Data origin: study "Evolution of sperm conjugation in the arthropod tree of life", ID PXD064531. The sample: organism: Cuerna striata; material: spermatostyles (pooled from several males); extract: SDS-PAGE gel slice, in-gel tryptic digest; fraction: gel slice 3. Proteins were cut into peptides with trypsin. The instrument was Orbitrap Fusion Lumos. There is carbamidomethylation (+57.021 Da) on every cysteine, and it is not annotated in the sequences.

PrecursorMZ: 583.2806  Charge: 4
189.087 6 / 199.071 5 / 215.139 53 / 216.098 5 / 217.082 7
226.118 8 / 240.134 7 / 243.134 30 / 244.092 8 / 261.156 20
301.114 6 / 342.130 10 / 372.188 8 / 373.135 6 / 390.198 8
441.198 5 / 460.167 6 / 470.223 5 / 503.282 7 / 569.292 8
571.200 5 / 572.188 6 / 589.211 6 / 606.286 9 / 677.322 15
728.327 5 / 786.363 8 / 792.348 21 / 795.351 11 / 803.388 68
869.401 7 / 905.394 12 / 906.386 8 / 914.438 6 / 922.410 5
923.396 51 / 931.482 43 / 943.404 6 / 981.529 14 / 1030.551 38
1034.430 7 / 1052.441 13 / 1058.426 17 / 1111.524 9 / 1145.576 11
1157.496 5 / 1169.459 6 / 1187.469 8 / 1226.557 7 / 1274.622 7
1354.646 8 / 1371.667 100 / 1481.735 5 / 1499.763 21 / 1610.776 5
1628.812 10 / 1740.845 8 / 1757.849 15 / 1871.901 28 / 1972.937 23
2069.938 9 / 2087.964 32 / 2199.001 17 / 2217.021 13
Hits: unknown